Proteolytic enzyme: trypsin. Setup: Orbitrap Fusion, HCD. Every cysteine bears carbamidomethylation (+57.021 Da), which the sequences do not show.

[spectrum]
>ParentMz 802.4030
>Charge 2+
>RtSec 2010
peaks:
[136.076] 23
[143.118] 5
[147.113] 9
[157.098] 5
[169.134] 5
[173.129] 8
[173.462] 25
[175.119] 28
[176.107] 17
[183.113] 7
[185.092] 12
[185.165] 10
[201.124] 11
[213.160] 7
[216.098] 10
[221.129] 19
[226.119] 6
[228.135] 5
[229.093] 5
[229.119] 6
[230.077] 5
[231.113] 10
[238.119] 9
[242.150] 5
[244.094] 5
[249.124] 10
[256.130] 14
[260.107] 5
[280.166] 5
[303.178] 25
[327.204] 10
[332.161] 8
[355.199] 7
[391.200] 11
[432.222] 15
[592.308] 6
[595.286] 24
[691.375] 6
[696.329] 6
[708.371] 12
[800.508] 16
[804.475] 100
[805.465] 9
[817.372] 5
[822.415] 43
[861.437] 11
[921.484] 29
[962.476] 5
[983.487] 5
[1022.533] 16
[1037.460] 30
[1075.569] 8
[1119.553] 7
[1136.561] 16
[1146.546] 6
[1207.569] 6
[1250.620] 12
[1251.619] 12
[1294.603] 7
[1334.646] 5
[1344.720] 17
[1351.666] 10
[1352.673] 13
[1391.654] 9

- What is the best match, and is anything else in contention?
  VIPSAVGYETEEGPR, probability 99%

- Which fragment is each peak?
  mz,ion
175.119,y1
817.372,y7
1037.460,y9
1207.569,y11
1294.603,y12
1391.654,y13
696.329,y13++
213.160,b2
595.286,y11-H2O++
185.165,a2
136.076,imm Y